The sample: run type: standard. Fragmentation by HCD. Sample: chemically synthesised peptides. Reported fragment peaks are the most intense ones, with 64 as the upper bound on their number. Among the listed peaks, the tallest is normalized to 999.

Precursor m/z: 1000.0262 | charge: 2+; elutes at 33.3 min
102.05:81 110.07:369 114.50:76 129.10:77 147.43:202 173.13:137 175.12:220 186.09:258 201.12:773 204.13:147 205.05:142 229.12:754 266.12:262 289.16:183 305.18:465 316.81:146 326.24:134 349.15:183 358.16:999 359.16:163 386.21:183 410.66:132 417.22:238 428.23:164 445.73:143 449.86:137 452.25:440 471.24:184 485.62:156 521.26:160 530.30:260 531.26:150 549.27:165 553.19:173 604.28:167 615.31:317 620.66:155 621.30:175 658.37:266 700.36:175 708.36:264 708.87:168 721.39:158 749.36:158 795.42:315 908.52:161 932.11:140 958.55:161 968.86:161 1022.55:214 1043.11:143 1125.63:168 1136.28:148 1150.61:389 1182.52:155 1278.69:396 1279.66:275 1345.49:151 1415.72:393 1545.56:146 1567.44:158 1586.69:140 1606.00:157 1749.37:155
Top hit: DLEILHQQNIHQLQNR, firm
Mods: none | Formula: C85H139N29O27 | Theoretical neutral mass: 1998.0395 Da | Precursor neutral mass: 1998.038 Da | Order not shown by the fragments: D1-L2, N9-I10
Assigned peaks: {"b(3)": 358.16, "a(2)": 201.12, "b(2)": 229.12, "y(11)": 1415.72, "y(9)": 1150.61, "imm H": 110.07, "y(6)": 795.42, "y(5)": 658.37, "HQ internal": 266.12, "y(4)": 530.30, "y(3)": 417.22, "y(1)": 175.12, "y(8)": 1022.55, "b(4)": 471.24, "y(2)": 289.16, "b(6)": 721.39, "imm E": 102.05}